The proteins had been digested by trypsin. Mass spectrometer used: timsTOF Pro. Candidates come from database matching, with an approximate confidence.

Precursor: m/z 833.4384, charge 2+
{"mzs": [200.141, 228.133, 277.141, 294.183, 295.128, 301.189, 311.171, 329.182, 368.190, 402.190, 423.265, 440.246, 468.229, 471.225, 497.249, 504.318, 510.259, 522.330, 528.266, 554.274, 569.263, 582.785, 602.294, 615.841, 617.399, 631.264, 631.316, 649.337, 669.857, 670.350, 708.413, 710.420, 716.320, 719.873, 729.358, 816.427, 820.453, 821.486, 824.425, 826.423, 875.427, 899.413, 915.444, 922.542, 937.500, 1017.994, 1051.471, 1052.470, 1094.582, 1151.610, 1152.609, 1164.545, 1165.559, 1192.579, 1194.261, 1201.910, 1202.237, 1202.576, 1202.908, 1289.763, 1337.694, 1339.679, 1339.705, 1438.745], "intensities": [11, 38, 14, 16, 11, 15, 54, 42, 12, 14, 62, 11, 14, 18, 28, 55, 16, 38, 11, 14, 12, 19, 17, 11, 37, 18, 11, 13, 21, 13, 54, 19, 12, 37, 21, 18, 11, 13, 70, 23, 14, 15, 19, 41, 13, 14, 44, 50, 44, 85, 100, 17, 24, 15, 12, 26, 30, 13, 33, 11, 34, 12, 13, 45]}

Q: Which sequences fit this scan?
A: NITWGGDTLWVYLK, probability 99%

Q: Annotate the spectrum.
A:
  1152.61 y10+ M+1
  1151.61 y10+
  824.43 prec-H2O++
  423.27 y3+
  504.32 y4-H2O+
  708.41 y5+
  311.17 b3-H2O+
  1438.75 y12+
  1094.58 y9+
  329.18 b3+
  922.54 y7+
  522.33 y4+
  228.13 b2+
  719.87 y12++
  1337.69 y11+
  497.25 b4-H2O+
  301.19 a3+
  554.27 b5-H2O+
  821.49 y6+
  200.14 a2+